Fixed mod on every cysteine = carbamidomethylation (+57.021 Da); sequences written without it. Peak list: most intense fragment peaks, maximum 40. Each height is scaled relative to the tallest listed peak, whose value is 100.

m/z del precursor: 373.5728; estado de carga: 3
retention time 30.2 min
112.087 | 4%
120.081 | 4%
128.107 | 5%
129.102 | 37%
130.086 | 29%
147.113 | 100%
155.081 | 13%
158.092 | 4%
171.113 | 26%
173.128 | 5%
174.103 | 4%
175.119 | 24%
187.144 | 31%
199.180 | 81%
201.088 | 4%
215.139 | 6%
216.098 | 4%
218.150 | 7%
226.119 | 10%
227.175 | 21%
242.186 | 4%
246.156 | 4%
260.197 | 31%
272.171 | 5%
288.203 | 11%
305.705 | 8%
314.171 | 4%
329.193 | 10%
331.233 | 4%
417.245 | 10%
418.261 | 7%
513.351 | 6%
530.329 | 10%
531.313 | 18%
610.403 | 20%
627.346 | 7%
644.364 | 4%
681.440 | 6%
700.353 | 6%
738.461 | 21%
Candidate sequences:
1) (+42.01)-LKPGAPLRPK, 0.98
Monoisotopic mass: 1117.6972 Da
Mass error: -0.5 ppm
Bonds covered: 6 of 9
Protein's organism: Homo sapiens
Precursor neutral mass: 1117.697 Da
Peak assignments:
  147.113 y1
  513.351 y4
  610.403 y5
  305.705 y5++
  681.440 y6
  738.461 y7
  418.261 y8++
  129.102 y1-H2O
  130.086 y1-NH3
  246.156 b5-H2O++
  128.107 a1
  226.119 PGA internal
  112.087 R-NH3 immonium

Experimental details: organism=Homo sapiens. The protease used was trypsin. Fragmentation technique: HCD.